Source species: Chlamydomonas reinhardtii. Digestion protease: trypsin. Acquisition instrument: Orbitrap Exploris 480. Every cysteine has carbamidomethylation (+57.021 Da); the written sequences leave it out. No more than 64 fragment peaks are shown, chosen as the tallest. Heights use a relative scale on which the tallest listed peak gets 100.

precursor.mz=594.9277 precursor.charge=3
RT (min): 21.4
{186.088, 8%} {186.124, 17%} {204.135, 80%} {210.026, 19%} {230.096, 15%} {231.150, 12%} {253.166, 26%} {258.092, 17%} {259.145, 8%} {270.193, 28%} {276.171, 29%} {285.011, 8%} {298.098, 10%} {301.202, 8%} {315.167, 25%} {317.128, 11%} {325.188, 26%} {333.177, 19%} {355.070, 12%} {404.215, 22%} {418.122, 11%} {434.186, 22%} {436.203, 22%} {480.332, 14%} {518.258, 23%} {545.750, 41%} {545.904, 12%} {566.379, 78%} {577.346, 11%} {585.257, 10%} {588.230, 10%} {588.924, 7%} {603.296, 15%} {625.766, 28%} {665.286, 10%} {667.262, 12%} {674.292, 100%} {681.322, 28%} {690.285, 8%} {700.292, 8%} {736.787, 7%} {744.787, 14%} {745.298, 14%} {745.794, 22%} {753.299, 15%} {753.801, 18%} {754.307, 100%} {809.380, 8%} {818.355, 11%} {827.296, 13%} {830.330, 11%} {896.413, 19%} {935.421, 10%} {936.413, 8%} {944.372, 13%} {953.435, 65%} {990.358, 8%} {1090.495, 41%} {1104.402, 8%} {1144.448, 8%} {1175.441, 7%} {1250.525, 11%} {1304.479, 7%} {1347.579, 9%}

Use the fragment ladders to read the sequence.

Precursor record: m/z 594.9277 | charge 3+ | neutral mass 1781.761 Da.

Starting from water plus a proton (19.018), the y series reads from the C-terminus:
y2 204.135: +185.117 = perhaps G + K (order unknown)
y3 333.177: +129.042 = E
y4 404.215: +71.038 = A
y5 518.258: +114.043 = N
y6 681.322: +163.064 = Y
y7 809.380: +128.058 = Q
y8 896.413: +87.033 = S
y9 953.435: +57.022 = G
y10 1090.495: +137.060 = H
y11 1250.525: +160.030 = C(+57.02)
y12 1347.579: +97.054 = P
Difference between MH+ and the last y ion: 435.19 = a gap, not read here

b ions: N-terminus first, starting mass one proton (1.007):
b2 276.171: +275.164 = perhaps F + K (order unknown)
b3 436.203: +160.032 = C(+57.02)

Result: [gap 275.164]CPCHGSQYNAE[gap 185.117], incomplete where a mass is shown.

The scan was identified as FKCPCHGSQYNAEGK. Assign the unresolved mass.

275.164 Da is FK, whose residues add up to 275.163.
185.117 Da is GK, whose residues add up to 185.116.
The peptide's calculated mass is 1781.761 Da.

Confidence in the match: confident, 99%
Fragment annotation:
186.088 internal-NA
186.124 y2-18
204.135 y2
230.096 internal-CP-28
258.092 internal-CP
259.145 b2-17
276.171 b2
298.098 internal-CH
315.167 y3-18
333.177 y3
404.215 y4
418.122 internal-CPC
436.203 b3
518.258 y5
545.750 y10^2
545.904 y14^3
588.924 p-18^3
625.766 y11^2
665.286 y12-18^2
667.262 internal-PCHGSQ
674.292 y12^2
681.322 y6
690.285 b11^2
745.298 y13-18^2
745.794 y13-17^2
754.307 y13^2
809.380 y7
818.355 y14^2
896.413 y8
935.421 y9-18
936.413 y9-17
953.435 y9
1090.495 y10
1250.525 y11
1347.579 y12